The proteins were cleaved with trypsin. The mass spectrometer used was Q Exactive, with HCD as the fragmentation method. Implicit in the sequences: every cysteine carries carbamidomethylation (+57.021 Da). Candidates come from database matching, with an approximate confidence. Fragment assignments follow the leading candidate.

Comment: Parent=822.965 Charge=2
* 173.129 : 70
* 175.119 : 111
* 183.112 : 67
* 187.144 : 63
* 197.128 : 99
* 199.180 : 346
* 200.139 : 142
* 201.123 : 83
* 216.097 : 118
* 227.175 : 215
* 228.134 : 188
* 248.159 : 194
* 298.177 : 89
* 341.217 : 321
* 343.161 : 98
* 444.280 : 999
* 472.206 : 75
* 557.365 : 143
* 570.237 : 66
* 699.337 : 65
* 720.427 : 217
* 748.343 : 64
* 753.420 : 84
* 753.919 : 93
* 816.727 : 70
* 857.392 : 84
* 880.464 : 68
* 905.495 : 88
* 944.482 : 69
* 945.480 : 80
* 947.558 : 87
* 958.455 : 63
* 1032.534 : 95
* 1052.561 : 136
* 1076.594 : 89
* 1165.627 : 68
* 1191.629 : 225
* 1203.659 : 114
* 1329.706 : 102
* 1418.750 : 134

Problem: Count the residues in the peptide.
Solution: The peptide is 14 residues long.

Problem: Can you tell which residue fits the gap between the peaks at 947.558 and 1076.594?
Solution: The gap comes to 129.036. The residue that fits is glutamate (E), residue mass 129.043.

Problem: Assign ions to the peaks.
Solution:
248.16  y2 +TK
444.28  y4 +PV
557.37  y5 +I
720.43  y6 +Y
947.56  y8 +NI
1076.59  y9 +E
1191.63  y10 +D
1418.75  y12 +NL
227.18  b2 +LI
341.22  b3 +N
199.18  a2
173.13  internal VT-CO
183.11  internal VT-H2O
197.13  internal PV
200.14  internal IN-CO
201.12  internal VT
228.13  internal IN
298.18  internal PVT
343.16  internal NLD
472.21  internal NLDE

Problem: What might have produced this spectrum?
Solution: LINLDENIYIPVTK (0.99)

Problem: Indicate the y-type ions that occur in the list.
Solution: y2, y4, y5, y6, y8, y9, y10 and y12.

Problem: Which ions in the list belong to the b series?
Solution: b2 and b3.

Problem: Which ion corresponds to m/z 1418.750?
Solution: The peak at m/z 1418.750 is the ion y12, which here means the last 12 residues (NLDENIYIPVTK), charge 1+.